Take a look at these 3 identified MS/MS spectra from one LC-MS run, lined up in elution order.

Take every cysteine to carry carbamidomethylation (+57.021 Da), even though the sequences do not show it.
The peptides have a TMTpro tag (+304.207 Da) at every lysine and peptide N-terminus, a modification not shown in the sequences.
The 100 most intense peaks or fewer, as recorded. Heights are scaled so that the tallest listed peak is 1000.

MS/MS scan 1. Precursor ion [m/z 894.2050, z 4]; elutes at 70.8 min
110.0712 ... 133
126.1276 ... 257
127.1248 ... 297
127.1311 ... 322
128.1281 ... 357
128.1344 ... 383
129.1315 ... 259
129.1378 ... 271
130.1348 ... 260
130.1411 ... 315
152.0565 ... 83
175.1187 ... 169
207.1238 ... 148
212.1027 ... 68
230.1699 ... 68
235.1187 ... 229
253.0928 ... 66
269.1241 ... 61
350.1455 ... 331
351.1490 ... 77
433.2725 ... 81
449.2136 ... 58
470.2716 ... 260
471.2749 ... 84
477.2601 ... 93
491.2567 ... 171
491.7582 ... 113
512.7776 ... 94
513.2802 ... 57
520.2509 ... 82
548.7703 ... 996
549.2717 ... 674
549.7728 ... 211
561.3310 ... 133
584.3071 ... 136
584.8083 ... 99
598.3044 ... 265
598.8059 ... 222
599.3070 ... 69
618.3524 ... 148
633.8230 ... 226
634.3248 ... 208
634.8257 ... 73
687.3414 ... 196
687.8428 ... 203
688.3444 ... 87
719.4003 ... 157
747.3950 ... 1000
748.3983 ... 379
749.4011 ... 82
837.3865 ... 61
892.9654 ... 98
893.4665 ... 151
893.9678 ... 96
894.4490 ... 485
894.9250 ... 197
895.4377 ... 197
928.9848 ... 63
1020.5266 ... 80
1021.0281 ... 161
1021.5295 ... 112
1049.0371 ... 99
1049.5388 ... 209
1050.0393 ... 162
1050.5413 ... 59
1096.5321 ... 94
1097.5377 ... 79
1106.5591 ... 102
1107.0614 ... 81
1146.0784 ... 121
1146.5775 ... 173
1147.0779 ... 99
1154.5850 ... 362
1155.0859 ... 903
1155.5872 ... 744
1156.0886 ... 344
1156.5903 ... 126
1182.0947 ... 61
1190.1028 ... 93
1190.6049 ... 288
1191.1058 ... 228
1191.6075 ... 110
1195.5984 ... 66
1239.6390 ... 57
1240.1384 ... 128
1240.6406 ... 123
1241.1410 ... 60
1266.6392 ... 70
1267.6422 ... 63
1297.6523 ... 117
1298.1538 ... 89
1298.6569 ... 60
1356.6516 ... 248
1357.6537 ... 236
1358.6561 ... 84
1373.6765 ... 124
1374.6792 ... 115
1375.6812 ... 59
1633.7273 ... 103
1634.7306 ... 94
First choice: GAQGEPHDVAPNGPSAGGLAIPQSSSSSSRPPTR
Match confidence: 0.99
Molecular formula: C143[13C]7H242N46[15N]2O53
Theoretical neutral mass: 3572.7892 Da
Error: +0.5 ppm
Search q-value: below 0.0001
Protein: Serine/threonine-protein kinase PAK 4 (PAK4, O96013)
Observed mass: 3572.791 Da
Assigned peaks: 110.0712 is imm. H, 126.1276 is reporter ion, 127.1248 is reporter ion, 127.1311 is reporter ion, 128.1281 is reporter ion, 128.1344 is reporter ion, 129.1315 is reporter ion, 129.1378 is reporter ion, 130.1348 is reporter ion, 130.1411 is reporter ion, 175.1187 is y1, 207.1238 is PH-CO internal, 212.1027 is PN internal, 235.1187 is PH internal, 253.0928 is HD internal, 269.1241 is PNG internal, 350.1455 is PHD internal, 351.1490 is PHD internal isotope, 433.2725 is b2, 449.2136 is PHDV internal, 470.2716 is y4, 471.2749 is y4 isotope, 491.2567 is b7 2+, 491.7582 is b7 2+ isotope, 520.2509 is PHDVA internal, 548.7703 is b8 2+, 549.2717 is b8 2+ isotope, 549.7728 is b8 2+ 2nd isotope, 561.3310 is b3, 598.3044 is b9 2+, 598.8059 is b9 2+ isotope, 599.3070 is b9 2+ 2nd isotope, 618.3524 is b4, 633.8230 is b10 2+, 634.3248 is b10 2+ isotope, 634.8257 is b10 2+ 2nd isotope, 687.3414 is y13 2+, 687.8428 is y13 2+ isotope, 688.3444 is y13 2+ 2nd isotope, 719.4003 is a5, 747.3950 is b5, 748.3983 is b5 isotope, 749.4011 is b5 2nd isotope, 1020.5266 is y21 2+, 1021.0281 is y21 2+ isotope, 1021.5295 is y21 2+ 2nd isotope, 1049.0371 is y22 2+, 1049.5388 is y22 2+ isotope, 1050.0393 is y22 2+ 2nd isotope, 1050.5413 is y22 2+ 3rd isotope, 1096.5321 is b8, 1097.5377 is b8 isotope, 1146.0784 is y24-NH3 2+, 1146.5775 is y24-NH3 2+ isotope, 1147.0779 is y24-NH3 2+ 2nd isotope, 1154.5850 is y24 2+, 1155.0859 is y24 2+ isotope, 1155.5872 is y24 2+ 2nd isotope, 1156.0886 is y24 2+ 3rd isotope, 1190.1028 is y25 2+, 1195.5984 is b9, 1239.6390 is y26 2+, 1240.1384 is y26 2+ isotope, 1240.6406 is y26 2+ 2nd isotope, 1241.1410 is y26 2+ 3rd isotope, 1266.6392 is b10, 1267.6422 is b10 isotope, 1356.6516 is y13-NH3, 1357.6537 is y13-NH3 isotope, 1358.6561 is y13-NH3 2nd isotope, 1373.6765 is y13, 1374.6792 is y13 isotope, 1375.6812 is y13 2nd isotope

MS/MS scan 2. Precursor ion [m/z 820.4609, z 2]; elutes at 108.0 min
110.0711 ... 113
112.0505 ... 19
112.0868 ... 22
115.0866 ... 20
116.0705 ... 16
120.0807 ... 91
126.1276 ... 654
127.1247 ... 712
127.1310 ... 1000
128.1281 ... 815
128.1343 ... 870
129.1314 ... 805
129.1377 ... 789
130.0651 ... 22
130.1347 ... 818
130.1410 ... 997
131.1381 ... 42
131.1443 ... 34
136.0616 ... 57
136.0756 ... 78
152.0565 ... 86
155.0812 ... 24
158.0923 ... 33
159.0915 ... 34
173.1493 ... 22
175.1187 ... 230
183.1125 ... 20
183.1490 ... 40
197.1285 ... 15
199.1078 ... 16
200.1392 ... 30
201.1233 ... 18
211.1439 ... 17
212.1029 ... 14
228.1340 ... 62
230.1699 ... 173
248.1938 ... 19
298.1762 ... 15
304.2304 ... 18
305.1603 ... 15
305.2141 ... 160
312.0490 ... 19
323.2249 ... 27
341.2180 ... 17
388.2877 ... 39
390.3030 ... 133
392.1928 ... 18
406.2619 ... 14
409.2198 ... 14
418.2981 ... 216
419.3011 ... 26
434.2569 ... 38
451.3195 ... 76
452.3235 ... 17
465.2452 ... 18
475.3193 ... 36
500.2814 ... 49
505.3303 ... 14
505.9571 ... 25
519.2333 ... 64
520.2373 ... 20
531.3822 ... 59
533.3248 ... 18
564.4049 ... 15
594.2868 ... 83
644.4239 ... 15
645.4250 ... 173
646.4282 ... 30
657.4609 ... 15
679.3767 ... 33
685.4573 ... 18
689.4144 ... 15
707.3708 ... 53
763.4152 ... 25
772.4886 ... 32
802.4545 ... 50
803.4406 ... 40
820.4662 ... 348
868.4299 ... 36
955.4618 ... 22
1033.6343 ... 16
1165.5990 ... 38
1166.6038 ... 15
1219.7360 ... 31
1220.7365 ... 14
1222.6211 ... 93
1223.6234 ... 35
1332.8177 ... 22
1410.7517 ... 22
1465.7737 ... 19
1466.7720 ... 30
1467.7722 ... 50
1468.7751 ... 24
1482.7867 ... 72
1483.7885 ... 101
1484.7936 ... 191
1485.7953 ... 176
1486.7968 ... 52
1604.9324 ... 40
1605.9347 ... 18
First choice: IGPLSPFTNAYR
Match confidence: 0.99
Molecular formula: C70[13C]7H119N17[15N]2O20
Theoretical neutral mass: 1638.9054 Da
Error: +1.1 ppm
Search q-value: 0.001
Protein: Transcription initiation protein SPT3 homolog (SUPT3H, O75486)
Observed mass: 1638.907 Da
Assigned peaks: 112.0868 is imm. R-NH3, 120.0807 is imm. F, 126.1276 is reporter ion, 127.1247 is reporter ion, 127.1310 is reporter ion, 128.1281 is reporter ion, 128.1343 is reporter ion, 129.1314 is reporter ion, 129.1377 is reporter ion, 130.1347 is reporter ion, 130.1410 is reporter ion, 131.1381 is reporter ion, 131.1443 is reporter ion, 136.0756 is imm. Y, 158.0923 is y1-NH3, 175.1187 is y1, 298.1762 is PLS internal, 305.2141 is tag ion, 390.3030 is a1, 392.1928 is y3-NH3, 409.2198 is y3, 418.2981 is b1, 419.3011 is b1 isotope, 475.3193 is b2, 657.4609 is a4, 685.4573 is b4, 772.4886 is b5, 868.4299 is y7, 955.4618 is y8, 1165.5990 is y10, 1166.6038 is y10 isotope, 1222.6211 is y11, 1223.6234 is y11 isotope

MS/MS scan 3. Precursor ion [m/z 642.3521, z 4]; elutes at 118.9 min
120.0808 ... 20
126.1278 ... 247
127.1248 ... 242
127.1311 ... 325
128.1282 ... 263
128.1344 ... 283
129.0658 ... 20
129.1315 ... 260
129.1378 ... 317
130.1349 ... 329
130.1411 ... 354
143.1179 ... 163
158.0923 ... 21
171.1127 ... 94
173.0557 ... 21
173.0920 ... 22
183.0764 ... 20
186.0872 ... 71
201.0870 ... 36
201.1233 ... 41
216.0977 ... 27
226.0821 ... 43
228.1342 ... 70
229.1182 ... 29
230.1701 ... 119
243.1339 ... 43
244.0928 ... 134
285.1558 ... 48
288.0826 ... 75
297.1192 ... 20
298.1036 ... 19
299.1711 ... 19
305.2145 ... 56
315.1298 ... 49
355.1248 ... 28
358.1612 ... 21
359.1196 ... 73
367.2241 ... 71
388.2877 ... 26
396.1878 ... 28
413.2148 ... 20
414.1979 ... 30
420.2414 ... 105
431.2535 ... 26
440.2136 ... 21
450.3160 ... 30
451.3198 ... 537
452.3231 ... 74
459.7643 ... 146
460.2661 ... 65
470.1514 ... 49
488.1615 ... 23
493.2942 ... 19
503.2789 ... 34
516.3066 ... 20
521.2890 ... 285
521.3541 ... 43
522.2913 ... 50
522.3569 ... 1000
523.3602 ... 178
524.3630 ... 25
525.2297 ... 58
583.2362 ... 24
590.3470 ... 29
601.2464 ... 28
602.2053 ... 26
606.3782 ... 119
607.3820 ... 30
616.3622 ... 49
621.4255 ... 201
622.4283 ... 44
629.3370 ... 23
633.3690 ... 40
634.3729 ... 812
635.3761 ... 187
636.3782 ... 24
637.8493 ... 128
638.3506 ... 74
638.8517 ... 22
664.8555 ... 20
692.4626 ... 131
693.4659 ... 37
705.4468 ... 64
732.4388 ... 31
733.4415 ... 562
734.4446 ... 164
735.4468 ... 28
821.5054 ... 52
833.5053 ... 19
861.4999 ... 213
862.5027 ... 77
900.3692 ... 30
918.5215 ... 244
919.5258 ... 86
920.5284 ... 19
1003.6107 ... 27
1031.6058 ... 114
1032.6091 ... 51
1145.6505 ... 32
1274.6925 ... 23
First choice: DTLVQGLNEAGDDLEAVAK
Match confidence: 0.99
Molecular formula: C98[13C]14H186N24[15N]4O39
Theoretical neutral mass: 2565.3783 Da
Error: +0.4 ppm
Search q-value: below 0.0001
Protein: eIF5-mimic protein 1 (BZW2, Q9Y6E2)
Observed mass: 2565.379 Da
Assigned peaks: 126.1278 is reporter ion, 127.1248 is reporter ion, 127.1311 is reporter ion, 128.1282 is reporter ion, 128.1344 is reporter ion, 129.0658 is AG internal, 129.1315 is reporter ion, 129.1378 is reporter ion, 130.1349 is reporter ion, 130.1411 is reporter ion, 143.1179 is GL-CO internal, 158.0923 is QG-CO internal, 171.1127 is GL internal, 173.0557 is GD internal, 173.0920 is EA-CO internal, 183.0764 is EA-H2O internal, 186.0872 is QG internal, 201.0870 is EA internal, 201.1233 is DL-CO internal, 216.0977 is NE-CO internal, 226.0821 is NE-H2O internal, 228.1342 is VQ internal, 229.1182 is DL internal, 243.1339 is LE internal, 244.0928 is NE internal, 285.1558 is VQG internal, 288.0826 is GDD internal, 297.1192 is NEA-H2O internal, 299.1711 is QGL internal, 305.2145 is tag ion, 315.1298 is NEA internal, 358.1612 is DLE internal, 359.1196 is AGDD internal, 413.2148 is QGLN internal, 414.1979 is GLNE internal, 420.2414 is b1, 451.3198 is y1, 452.3231 is y1 isotope, 493.2942 is a2, 503.2789 is b2-H2O, 516.3066 is y7-H2O 2+, 521.2890 is b2, 522.2913 is b2 isotope, 522.3569 is y2, 523.3602 is y2 isotope, 524.3630 is y2 2nd isotope, 606.3782 is a3, 607.3820 is a3 isotope, 616.3622 is b3-H2O, 621.4255 is y3, 622.4283 is y3 isotope, 634.3729 is b3, 635.3761 is b3 isotope, 636.3782 is b3 2nd isotope, 637.8493 is p-H2O 4+, 692.4626 is y4, 693.4659 is y4 isotope, 705.4468 is a4, 733.4415 is b4, 734.4446 is b4 isotope, 735.4468 is b4 2nd isotope, 821.5054 is y5, 833.5053 is a5, 861.4999 is b5, 862.5027 is b5 isotope, 918.5215 is b6, 919.5258 is b6 isotope, 920.5284 is b6 2nd isotope, 1003.6107 is a7, 1031.6058 is b7, 1032.6091 is b7 isotope, 1145.6505 is b8, 1274.6925 is b9

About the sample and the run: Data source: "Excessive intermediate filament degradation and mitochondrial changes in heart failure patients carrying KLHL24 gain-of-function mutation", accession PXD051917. Species: Homo sapiens. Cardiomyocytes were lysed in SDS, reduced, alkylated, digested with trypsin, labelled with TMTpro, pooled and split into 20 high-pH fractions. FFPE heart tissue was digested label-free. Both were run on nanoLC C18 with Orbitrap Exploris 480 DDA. Protein cleavage by trypsin. Run on Orbitrap Exploris 480, fragmented with HCD.